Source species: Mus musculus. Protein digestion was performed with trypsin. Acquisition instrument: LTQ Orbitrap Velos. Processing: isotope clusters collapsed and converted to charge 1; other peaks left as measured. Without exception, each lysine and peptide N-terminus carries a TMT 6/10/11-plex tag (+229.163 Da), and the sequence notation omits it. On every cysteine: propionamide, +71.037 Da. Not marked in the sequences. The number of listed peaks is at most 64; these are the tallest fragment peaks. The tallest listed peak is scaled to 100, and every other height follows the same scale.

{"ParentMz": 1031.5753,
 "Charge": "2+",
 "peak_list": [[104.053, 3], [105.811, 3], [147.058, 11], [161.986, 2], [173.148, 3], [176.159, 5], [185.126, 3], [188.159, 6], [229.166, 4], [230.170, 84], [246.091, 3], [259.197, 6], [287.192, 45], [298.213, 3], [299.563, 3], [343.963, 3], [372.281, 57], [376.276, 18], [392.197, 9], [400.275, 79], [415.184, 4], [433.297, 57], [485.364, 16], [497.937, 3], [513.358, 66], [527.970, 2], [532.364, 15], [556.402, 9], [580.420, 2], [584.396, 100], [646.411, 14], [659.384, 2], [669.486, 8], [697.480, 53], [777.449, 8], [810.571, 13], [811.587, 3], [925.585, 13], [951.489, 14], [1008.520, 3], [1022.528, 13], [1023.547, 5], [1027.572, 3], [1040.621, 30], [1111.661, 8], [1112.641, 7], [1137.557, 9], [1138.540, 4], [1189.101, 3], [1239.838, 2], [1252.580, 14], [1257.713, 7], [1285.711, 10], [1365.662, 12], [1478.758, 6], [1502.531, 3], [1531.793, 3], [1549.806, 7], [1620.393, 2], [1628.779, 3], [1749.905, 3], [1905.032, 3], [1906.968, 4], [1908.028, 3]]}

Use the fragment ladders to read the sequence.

The uncharged mass of the precursor at m/z 1031.5753 (2+) is 2061.136 Da.

y series (read from the C-terminus; start 19.018, water plus a proton):
y1 376.276: +357.258 = K(+229.16)
y2 433.297: +57.021 = G
y3 532.364: +99.067 = V
y4 646.411: +114.047 = N
y5 777.449: +131.038 = M
y6 951.489: +174.040 = C(+71.04)
y7 1022.528: +71.039 = A
y8 1137.557: +115.029 = D
y9 1252.580: +115.023 = D
y10 1365.662: +113.082 = L/I
y11 1478.758: +113.096 = L/I
y12 1549.806: +71.048 = A
From the last y ion to the intact peptide (MH+): 512.34 = residues not identified by this step

b ions in order from the N-terminus, measured from a proton (1.007):
b1 287.192: +286.185 = G with the terminal +229.16
b2 400.275: +113.083 = L/I
b3 513.358: +113.083 = L/I
b4 584.396: +71.038 = A
b5 697.480: +113.084 = L/I
b6 810.571: +113.091 = L/I
b7 925.585: +115.014 = D
b8 1040.621: +115.036 = D
b9 1111.661: +71.040 = A
b10 1285.711: +174.050 = C(+71.04)

The spectrum matches GIIAILDDACMNVGK, whose calculated mass is 2061.137 Da. Note that the steps do not separate L from I.

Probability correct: 0.99
Interpreted peaks:
| m/z | ion |
|---|---|
| 104.053 | immonium M |
| 185.126 | int(IA) |
| 230.170 | cleaved tag |
| 246.091 | int(AC) |
| 259.197 | a1 |
| 287.192 | b1 |
| 298.213 | int(IIA) |
| 372.281 | a2 |
| 376.276 | y1 |
| 400.275 | b2 |
| 415.184 | int(LDDA) |
| 433.297 | y2 |
| 485.364 | a3 |
| 513.358 | b3 |
| 532.364 | y3 |
| 556.402 | a4 |
| 584.396 | b4 |
| 646.411 | y4 |
| 669.486 | a5 |
| 697.480 | b5 |
| 777.449 | y5 |
| 810.571 | b6 |
| 925.585 | b7 |
| 951.489 | y6 |
| 1022.528 | y7 |
| 1040.621 | b8 |
| 1111.661 | b9 |
| 1137.557 | y8 |
| 1252.580 | y9 |
| 1257.713 | a10 |
| 1285.711 | b10 |
| 1365.662 | y10 |
| 1478.758 | y11 |
| 1531.793 | y12-H2O |
| 1549.806 | y12 |